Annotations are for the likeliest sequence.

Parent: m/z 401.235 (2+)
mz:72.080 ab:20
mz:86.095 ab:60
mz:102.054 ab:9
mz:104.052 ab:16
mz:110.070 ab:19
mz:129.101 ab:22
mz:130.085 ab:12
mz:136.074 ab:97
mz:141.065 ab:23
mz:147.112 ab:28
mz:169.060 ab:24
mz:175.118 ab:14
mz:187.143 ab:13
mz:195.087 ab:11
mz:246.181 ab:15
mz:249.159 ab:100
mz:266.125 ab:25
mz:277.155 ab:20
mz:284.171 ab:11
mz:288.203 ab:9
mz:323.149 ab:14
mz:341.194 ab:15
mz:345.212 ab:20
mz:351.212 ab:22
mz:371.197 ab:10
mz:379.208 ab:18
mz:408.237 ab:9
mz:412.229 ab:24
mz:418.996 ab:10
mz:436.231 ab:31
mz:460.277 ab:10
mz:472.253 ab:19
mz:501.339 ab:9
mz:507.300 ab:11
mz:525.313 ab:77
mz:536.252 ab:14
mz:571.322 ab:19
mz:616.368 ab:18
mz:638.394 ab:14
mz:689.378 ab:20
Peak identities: 86.095: L/I immonium, 110.070: H immonium, 129.101: y1-H2O, 130.085: y1-NH3, 136.074: Y immonium, 147.112: y1, 195.087: internal GH, 249.159: a2, 266.125: internal AGH, 277.155: b2, 284.171: y2, 341.194: y3, 379.208: internal IAGH, 412.229: y4, 525.313: y5, 638.394: y6
Leading candidate: YIIAGHK
Assignment confidence: secure, 99%
Theoretical neutral mass: 800.4545 Da; Share of listed intensity explained: 59%; Backbone bonds with an ion: 6 of 6; Observed mass: 800.455 Da; Order not shown by the fragments: none

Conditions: Recorded for this sample: organism: Saccharomyces cerevisiae. Digest: trypsin. Dissociation method: HCD.